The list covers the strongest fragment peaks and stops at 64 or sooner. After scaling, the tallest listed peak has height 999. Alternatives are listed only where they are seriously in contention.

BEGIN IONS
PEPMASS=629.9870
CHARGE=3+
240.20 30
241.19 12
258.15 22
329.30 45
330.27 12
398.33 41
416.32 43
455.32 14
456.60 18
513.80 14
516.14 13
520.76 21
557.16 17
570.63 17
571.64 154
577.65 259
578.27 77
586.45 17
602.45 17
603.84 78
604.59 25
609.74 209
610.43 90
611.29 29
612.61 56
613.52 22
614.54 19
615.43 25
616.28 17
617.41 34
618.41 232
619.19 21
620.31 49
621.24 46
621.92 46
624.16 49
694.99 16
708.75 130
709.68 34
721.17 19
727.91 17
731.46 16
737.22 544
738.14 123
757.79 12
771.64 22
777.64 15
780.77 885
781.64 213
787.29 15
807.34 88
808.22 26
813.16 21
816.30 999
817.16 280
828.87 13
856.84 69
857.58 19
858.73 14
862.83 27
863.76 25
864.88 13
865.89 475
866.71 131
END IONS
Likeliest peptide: GTVASGFELDAEGHVTAVK (99%)
Modified residues: none
Molecular formula: C82H130N22O29
Mass error: +0.9 ppm
Share of listed intensity explained: 59%
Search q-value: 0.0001
Precursor neutral mass: 1886.939 Da
Order not shown by the fragments: G1-T2, E8-K19
Fragment annotation: 240.20 [b3-18]; 258.15 [b3]; 329.30 [b4]; 398.33 [b5-18]; 416.32 [b5]; 577.65 [y17^3]; 620.31 [b7]; 708.75 [y13^2]; 737.22 [y14^2]; 780.77 [y15^2]; 807.34 [y16-18^2 or y16-17^2]; 816.30 [y16^2]; 865.89 [y17^2]

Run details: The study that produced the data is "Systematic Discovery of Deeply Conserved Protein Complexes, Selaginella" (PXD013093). The sample was taken from Selaginella moellendorffii. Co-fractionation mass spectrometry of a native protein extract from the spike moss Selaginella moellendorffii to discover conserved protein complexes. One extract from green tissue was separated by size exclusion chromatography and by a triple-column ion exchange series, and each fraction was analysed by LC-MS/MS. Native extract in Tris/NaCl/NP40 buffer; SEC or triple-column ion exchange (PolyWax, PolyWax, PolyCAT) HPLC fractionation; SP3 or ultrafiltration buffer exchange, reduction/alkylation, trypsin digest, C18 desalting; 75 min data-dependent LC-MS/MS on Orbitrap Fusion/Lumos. Experimental condition: run type: fraction series; material: green tissue; extract: native protein extract, size exclusion chromatography; fraction: SEC fraction 26. Digestion: trypsin. Tandem mass spectra were obtained on Orbitrap Fusion Lumos. Fragment tolerance: 0.5 m/z.